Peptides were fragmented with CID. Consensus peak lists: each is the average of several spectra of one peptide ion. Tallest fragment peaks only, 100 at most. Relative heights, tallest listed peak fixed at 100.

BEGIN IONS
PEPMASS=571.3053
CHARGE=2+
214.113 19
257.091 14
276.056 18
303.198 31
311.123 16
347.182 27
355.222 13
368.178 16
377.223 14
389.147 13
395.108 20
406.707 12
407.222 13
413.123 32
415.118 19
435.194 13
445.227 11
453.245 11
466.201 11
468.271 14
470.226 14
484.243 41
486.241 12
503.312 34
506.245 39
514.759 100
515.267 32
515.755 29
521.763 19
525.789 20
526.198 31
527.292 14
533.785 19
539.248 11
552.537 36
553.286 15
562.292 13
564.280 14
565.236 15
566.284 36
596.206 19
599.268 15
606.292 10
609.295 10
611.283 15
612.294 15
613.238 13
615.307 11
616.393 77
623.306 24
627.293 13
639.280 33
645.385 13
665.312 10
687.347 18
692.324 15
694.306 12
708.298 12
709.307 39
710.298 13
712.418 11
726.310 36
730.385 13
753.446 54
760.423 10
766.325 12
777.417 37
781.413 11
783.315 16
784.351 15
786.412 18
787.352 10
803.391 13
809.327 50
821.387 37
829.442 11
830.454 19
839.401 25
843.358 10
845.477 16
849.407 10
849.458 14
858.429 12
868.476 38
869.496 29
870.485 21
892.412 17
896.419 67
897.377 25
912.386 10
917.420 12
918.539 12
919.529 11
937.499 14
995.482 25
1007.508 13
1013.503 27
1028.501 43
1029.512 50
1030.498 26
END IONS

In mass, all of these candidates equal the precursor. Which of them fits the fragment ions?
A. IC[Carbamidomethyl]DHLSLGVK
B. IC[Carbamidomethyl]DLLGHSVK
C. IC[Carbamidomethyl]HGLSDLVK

A, namely IC[Carbamidomethyl]DHLSLGVK. Matching b and y ions: 15 for A, 10 for B and 6 for C.

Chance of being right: 99%
Ion assignments: 303.198 [y3] | 377.223 [y7²⁺] | 389.147 [b3] | 413.123 [C[Carbamidomethyl]DH internal] | 503.312 [y5] | 506.245 [y9-NH3²⁺] | 514.759 [y9²⁺] | 515.267 [y9²⁺ isotope] | 526.198 [b4] | 562.292 [p-H2O²⁺] | 611.283 [a5] | 616.393 [y6] | 639.280 [b5] | 708.298 [b6-H2O] | 726.310 [b6] | 753.446 [y7] | 821.387 [b7-H2O] | 839.401 [b7] | 868.476 [y8] | 896.419 [b8] | 995.482 [b9] | 1028.501 [y9] | 1029.512 [y9 isotope]